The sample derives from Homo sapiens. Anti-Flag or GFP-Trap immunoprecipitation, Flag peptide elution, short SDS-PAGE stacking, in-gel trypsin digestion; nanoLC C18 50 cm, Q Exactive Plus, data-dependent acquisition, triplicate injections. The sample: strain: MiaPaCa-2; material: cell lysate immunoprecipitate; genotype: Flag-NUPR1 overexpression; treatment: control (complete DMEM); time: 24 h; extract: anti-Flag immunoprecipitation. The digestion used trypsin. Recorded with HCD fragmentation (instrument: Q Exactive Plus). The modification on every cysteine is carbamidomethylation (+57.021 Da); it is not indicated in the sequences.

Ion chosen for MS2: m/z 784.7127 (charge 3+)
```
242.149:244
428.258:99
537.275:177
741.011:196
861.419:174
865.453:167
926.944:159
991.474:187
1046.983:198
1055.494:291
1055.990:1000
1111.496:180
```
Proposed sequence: LQEEMLQ[+0.9840]REEAENTLQSFR (prob. 0.65) or LQEEMLQREEAEN[+0.9840]TLQSFR (prob. 0.15)
The fragments leave the site open.
Assignments for the leading candidate:
- y17²⁺, 1055.990
- b2, 242.149
- y17-H2O²⁺, 1046.983
- y16²⁺, 991.474
- y18-NH3²⁺, 1111.496
- y4, 537.275
- y14²⁺, 861.419
- y7, 865.453
- y15²⁺, 926.944